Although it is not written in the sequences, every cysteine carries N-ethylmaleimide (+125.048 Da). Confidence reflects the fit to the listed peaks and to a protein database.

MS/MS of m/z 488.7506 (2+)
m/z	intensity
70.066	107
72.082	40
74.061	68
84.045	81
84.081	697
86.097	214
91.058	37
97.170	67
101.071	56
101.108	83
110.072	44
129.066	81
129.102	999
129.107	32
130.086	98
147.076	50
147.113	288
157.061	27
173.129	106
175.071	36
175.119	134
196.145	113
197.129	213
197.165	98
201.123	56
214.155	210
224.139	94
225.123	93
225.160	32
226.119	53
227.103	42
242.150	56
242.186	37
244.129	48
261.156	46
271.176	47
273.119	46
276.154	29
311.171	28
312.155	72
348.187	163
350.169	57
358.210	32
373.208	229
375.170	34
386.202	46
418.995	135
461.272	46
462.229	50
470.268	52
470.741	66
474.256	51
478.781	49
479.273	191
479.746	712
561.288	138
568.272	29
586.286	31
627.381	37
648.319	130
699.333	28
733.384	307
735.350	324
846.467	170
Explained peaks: 147.113 = y1 +K | 276.154 = y2 +E | 373.208 = y3 +P | 474.256 = y4 +T | 561.288 = y5 +S | 648.319 = y6 +S | 735.350 = y7 +S | 242.150 = b2 +QL | 129.102 = y1-18 | 130.086 = y1-17 | 224.139 = b2-18 | 225.123 = b2-17 | 311.171 = b3-18 | 312.155 = b3-17 | 586.286 = b6-18 | 101.071 = a1 | 214.155 = a2 | 479.746 = parent-18(2+) | 70.066 = imm. P | 74.061 = imm. T | 84.045 = imm. E-18 | 84.081 = imm. K-17 | 86.097 = imm. L/I | 101.108 = imm. K
Plausible peptides:
1. QLSSSTPEK - secure, 99%
Modified residues: none | Molecular formula: C40H69N11O17 | Mass error: -0.7 ppm | Cleavages seen: 7 of 8 | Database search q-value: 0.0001 | Protein match: Protein purity of essence (poe, Q9VLT5) | Position in protein: 1221-1229 | Organism: Drosophila melanogaster | Residues whose order the peaks leave open: Q1-L2
Likely also present: KLSNAISNK [z=2] - 242.186 = b2 | 261.156 = y2 | 348.187 = y3 | 461.272 = y4 | 627.381 = b6 | 733.384 = y7 | 846.467 = y8

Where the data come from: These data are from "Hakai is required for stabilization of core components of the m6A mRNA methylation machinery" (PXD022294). In terms of species, the sample is from Drosophila melanogaster. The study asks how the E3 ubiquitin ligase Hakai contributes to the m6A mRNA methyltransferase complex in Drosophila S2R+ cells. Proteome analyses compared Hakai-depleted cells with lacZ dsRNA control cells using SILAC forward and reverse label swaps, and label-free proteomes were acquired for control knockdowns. Sample conditions: strain: S2R+; material: cells; genotype: control knockdown (lacZ dsRNA). enzyme=trypsin. Setup: Q Exactive Plus, HCD.